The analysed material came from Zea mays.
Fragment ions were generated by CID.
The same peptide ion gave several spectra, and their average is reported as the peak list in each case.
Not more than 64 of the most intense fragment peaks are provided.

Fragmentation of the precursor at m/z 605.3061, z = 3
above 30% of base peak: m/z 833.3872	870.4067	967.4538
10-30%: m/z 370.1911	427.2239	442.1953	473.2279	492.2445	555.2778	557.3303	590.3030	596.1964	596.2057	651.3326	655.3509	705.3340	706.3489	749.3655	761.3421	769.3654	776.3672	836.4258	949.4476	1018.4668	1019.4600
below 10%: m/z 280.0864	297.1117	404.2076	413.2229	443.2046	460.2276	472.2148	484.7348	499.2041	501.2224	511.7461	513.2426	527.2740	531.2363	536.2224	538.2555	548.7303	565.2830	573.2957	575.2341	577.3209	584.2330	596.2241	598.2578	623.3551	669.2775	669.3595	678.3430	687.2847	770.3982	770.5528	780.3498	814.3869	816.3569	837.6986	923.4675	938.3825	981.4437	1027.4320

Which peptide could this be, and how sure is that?
ANQQLLQGQGADVSQEK
Probability correct: 99%

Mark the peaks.
b3-NH3 at 297.1117 | y3 at 404.2076 | int. LQGQ at 427.2239 | b4 at 442.1953 | b4 isotope at 443.2046 | y9-H2O++ at 472.2148 | y4-H2O at 473.2279 | y10-NH3++ at 501.2224 | b5-NH3 at 538.2555 | b5 at 555.2778 | y5 at 590.3030 | b6-NH3 at 651.3326 | y13-NH3++ at 678.3430 | y6 at 705.3340 | y6 isotope at 706.3489 | y7 at 776.3672 | y8-NH3 at 816.3569 | y8 at 833.3872 | b8-NH3 at 836.4258 | y10 at 1018.4668